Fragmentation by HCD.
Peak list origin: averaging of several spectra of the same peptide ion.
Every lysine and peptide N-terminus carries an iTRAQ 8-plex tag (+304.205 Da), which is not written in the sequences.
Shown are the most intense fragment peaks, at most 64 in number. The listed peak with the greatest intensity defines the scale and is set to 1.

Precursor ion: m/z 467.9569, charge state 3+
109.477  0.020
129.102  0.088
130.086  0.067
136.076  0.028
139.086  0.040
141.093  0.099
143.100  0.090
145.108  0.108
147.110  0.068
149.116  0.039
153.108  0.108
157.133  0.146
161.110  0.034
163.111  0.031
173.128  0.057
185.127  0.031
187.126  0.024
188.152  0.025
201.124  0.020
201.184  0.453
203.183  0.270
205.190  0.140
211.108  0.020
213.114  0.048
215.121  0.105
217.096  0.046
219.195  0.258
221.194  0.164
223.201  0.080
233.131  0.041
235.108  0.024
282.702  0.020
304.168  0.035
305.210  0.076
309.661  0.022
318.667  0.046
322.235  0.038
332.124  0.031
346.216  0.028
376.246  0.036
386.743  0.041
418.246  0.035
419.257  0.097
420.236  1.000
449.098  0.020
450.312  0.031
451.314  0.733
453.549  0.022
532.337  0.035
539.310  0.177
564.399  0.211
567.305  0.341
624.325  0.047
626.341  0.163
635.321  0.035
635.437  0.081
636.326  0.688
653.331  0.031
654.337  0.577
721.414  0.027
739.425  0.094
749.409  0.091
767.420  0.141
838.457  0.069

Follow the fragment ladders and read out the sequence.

The uncharged mass of the precursor at m/z 467.9569 (3+) is 1400.849 Da.

y series from the C-terminal end, starting value H2O + H+ (19.018):
y1 451.314: +432.296 = K(+304.21)
y2 564.399: +113.085 = L/I
y3 635.437: +71.038 = A
Last y -> MH+ (whole peptide): 766.42 = an unread stretch

b ladder, starting at 1.007 for a proton, read from the N-terminus:
b1 420.236: +419.229 = D with the terminal +304.21
b2 567.305: +147.069 = F
b3 654.337: +87.032 = S
b4 767.420: +113.083 = L/I
b5 838.457: +71.037 = A
(MH+ - H2O) less the final b ion: 545.39 = possibly K(+304.21) + L/I (order not shown)

DFSLALK matches; calculated mass 1400.849 Da. The masses do not tell L from I, so that choice is not read from the ladders.

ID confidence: 99%
Annotated peaks: 420.236 is b1; 451.314 is y1; 636.326 is b3-H2O; 654.337 is b3; 567.305 is b2; 564.399 is y2; 539.310 is a2; 626.341 is a3; 157.133 is int(LA-CO); 767.420 is b4; 739.425 is a4; 749.409 is b4-H2O; 635.437 is y3; 305.210 is tag ion; 838.457 is b5; 173.128 is int(SL-CO); 217.096 is int(FS-H2O); 185.127 is int(LA); 235.108 is int(FS); 282.702 is y2²⁺; 201.124 is int(SL)